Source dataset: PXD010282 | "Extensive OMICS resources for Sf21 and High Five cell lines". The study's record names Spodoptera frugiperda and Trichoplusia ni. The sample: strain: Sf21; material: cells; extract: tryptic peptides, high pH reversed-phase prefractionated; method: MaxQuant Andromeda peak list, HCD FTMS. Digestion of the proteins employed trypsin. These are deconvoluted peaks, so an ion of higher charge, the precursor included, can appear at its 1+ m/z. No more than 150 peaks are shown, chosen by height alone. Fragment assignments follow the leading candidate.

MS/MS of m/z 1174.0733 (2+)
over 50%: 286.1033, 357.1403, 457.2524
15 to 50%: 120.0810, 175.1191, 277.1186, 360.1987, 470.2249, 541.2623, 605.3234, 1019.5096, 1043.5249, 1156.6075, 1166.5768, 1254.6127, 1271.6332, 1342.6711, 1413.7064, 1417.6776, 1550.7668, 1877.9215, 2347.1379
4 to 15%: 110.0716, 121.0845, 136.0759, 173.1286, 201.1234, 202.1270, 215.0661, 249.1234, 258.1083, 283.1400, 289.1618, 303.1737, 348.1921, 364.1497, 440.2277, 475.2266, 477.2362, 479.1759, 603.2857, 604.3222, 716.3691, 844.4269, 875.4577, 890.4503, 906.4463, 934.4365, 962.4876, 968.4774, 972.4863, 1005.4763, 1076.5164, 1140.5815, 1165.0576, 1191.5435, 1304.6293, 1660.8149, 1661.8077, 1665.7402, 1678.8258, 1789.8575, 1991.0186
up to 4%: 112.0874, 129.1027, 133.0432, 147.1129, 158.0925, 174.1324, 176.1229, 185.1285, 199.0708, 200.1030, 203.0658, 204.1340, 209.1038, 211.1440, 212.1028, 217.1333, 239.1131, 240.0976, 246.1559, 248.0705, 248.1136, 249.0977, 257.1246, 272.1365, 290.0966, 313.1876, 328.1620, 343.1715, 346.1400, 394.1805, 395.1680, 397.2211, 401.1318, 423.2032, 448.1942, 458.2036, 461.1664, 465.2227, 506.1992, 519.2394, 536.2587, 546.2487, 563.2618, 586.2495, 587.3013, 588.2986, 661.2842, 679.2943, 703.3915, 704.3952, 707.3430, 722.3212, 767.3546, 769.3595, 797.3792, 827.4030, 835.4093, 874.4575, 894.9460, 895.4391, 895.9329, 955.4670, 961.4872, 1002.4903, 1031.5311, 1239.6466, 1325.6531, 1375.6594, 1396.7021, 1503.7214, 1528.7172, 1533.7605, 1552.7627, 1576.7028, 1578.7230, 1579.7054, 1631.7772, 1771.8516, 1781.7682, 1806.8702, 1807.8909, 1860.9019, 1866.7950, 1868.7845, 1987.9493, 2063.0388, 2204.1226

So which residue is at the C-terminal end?
Arginine, symbol R.

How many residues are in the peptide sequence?
Number of residues: 22.

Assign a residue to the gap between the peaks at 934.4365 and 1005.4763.
That is a gap of 71.0398, so it matches alanine (A) (residue mass 71.0371).

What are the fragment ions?
175.1191 (y1); 289.1618 (y2); 360.1987 (y3); 475.2266 (y4); 603.2857 (y5); 716.3691 (y6); 844.4269 (y7); 972.4863 (y8); 1043.5249 (y9); 1156.6075 (y10); 1271.6332 (y11); 1342.6711 (y12); 1413.7064 (y13); 1550.7668 (y14); 1678.8258 (y15); 1806.8702 (y16); 1877.9215 (y17); 1991.0186 (y18); 1031.5311 (y19++); 2204.1226 (y21); 215.0661 (b2); 286.1033 (b3); 357.1403 (b4); 470.2249 (b5); 541.2623 (b6); 797.3792 (b8); 934.4365 (b9); 1005.4763 (b10); 1076.5164 (b11); 1191.5435 (b12); 1304.6293 (b13); 1375.6594 (b14); 1503.7214 (b15); 1631.7772 (b16); 1987.9493 (b19); 158.0925 (y1-NH3); 272.1365 (y2-NH3); 343.1715 (y3-NH3); 458.2036 (y4-NH3); 827.4030 (y7-NH3); 955.4670 (y8-NH3); 1254.6127 (y11-NH3); 1325.6531 (y12-NH3); 1660.8149 (y15-H2O); 1661.8077 (y15-NH3); 1789.8575 (y16-NH3); 894.9460 (y16-H2O++); 1860.9019 (y17-NH3); 258.1083 (a3); 906.4463 (a9); 1165.0576 (prec-H2O++); 2347.1379 (prec); 185.1285 (AL internal); 200.1030 (AQ internal); 209.1038 (HA internal); 257.1246 (QQ internal); 313.1876 (LAQ internal); 328.1620 (AQQ internal); 394.1805 (QQH internal); 395.1680 (HAAD internal); 465.2227 (AQQH internal); 110.0716 (immonium H); 112.0874 (immonium R-NH3); 176.1229 (y1 isotope)

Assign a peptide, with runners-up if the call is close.
(fo)-DAAALAQQHAADLAQQLQDANR (0.90)

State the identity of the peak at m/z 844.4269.
Assignment for m/z 844.4269: y7, i.e. the last 7 residues (QLQDANR), charge 1+.

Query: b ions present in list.
b2, b3, b4, b5, b6, b8, b9, b10, b11, b12, b13, b14, b15, b16 and b19.